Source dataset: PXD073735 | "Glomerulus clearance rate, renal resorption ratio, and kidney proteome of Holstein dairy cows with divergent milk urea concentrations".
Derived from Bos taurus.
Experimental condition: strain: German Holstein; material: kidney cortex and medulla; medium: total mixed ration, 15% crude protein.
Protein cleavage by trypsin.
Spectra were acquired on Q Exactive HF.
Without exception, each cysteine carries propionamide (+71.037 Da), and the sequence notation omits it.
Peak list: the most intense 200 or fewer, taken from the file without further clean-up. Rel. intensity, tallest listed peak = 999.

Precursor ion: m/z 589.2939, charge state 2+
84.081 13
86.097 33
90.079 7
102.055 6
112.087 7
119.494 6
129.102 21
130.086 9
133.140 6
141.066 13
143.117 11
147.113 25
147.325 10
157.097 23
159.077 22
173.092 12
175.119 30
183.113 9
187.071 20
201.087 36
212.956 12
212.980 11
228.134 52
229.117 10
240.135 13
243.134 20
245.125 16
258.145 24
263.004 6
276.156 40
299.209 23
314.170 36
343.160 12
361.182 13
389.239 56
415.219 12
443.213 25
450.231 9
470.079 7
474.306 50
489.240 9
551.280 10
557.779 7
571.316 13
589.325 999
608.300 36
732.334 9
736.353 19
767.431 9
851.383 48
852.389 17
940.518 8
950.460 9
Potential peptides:
1. VGAVDQGTSSTR | 0.99
Formula: C46H80N16O20 | Theoretical neutral mass: 1176.5735 Da | Mass error: -0.2 ppm | Cleavages seen: 8 of 11 | Measured neutral mass: 1176.573 Da | Peptide ends: one end was not made by the enzyme | Residues whose order the peaks leave open: V1-G2, S9-T11
Annotated peaks: {"112.087": "Imm-R-17", "129.102": "a_2", "157.097": "b_2", "175.119": "y_1", "228.134": "b_3", "343.160": "int. VDQ", "450.231": "y_4", "551.280": "y_5", "608.300": "y_6", "736.353": "y_7", "851.383": "y_8", "852.389": "y_8 13C", "950.460": "y_9"}